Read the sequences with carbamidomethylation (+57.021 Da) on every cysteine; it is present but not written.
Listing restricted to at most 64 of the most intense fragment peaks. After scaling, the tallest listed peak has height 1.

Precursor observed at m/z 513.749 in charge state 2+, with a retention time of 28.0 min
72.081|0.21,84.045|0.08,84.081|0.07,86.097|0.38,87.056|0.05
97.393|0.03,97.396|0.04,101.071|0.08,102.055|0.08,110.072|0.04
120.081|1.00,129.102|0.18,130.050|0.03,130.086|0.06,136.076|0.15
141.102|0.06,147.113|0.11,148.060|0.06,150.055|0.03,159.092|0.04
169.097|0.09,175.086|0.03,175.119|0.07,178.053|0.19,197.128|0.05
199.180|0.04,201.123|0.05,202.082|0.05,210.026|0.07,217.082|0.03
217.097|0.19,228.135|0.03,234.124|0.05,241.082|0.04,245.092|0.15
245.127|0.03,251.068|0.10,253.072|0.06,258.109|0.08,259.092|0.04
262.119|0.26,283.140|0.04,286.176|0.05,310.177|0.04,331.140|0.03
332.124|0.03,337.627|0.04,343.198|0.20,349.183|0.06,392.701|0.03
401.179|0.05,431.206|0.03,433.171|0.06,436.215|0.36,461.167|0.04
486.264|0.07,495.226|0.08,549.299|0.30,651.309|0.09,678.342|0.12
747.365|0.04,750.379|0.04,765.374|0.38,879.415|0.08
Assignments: {"y1": 175.119, "y3": 349.183, "y4": 436.215, "y5": 549.299, "y6": 678.342, "y7": 765.374, "y8": 879.415, "b2": 262.119, "y2-NH3": 245.127, "y7-H2O": 747.365, "y8-H2O 2+": 431.206, "b2-NH3": 245.092, "b3-H2O": 331.140, "b3-NH3": 332.124, "b4-NH3": 461.167, "a2": 234.124, "internal IS": 201.123, "internal NS": 202.082, "internal SE": 217.082, "immonium E-H2O": 84.045, "immonium L/I": 86.097, "immonium N": 87.056, "immonium E": 102.055, "immonium F": 120.081}
Rank 1: FNSEISSSR - confident, 99%
Modified residues: none
Chemical formula: C42H67N13O17
Calculated mass: 1025.4778 Da
Share of listed intensity explained: 56%
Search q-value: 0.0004
Protein: KOW domain-containing protein (PLOB_00025520, A0ABN8NR01)
Location: 51-59

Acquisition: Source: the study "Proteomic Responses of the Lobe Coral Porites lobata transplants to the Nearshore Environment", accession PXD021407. The biological material was derived from Porites lobata. Sample conditions: material: coral fragment; extract: host S9 post-mitochondrial protein fraction, tryptic digest. Digestion protease: trypsin. Which instrument and fragmentation? Q Exactive and HCD.